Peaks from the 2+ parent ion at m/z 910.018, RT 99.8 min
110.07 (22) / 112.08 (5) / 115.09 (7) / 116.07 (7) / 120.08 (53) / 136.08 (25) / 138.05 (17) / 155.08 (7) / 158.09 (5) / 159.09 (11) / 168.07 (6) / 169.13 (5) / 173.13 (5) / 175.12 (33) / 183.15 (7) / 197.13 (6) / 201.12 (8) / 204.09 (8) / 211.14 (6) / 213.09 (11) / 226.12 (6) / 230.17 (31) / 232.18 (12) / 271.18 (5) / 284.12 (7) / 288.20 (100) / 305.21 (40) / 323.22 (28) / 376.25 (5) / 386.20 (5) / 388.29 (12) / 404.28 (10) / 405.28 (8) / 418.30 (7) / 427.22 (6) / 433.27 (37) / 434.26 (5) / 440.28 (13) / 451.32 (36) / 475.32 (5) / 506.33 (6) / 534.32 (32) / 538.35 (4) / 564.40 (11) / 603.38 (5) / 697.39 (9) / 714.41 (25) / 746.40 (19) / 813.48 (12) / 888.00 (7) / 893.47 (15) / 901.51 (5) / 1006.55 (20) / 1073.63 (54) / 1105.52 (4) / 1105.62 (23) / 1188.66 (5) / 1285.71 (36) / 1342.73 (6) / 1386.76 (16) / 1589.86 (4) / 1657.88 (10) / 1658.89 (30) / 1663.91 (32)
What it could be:
- [+304.2071]-QTPDFIVPLTDLR (99%)
Modified residues: a TMTpro tag on the N-terminus
Matched intensity: 60%
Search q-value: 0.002
Protein match: Apolipoprotein B-100 (APOB, P04114)
Residues: 2613-2625
Specificity: one end was not made by the enzyme
Fragment ions:
  175.12 y1
  288.20 y2
  714.41 y6
  813.48 y7
  1073.63 y9
  1188.66 y10
  1285.71 y11
  1386.76 y12
  433.27 b1
  534.32 b2
  746.40 b4
  893.47 b5
  1006.55 b6
  1105.62 b7
  158.09 y1-NH3
  271.18 y2-NH3
  386.20 y3-NH3
  697.39 y6-NH3
  405.28 a1
  506.33 a2
  603.38 a3
  901.51 parent-NH3++
  169.13 int. VP-CO
  183.15 int. PL-CO
  197.13 int. VP
  211.14 int. PL
  213.09 int. PD
  427.22 int. PLTD
  120.08 imm F
  305.21 tag ion

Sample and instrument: This one is from Homo sapiens. The peptides come from proteins digested with trypsin. Acquisition details: instrument Orbitrap Exploris 480, fragmentation HCD.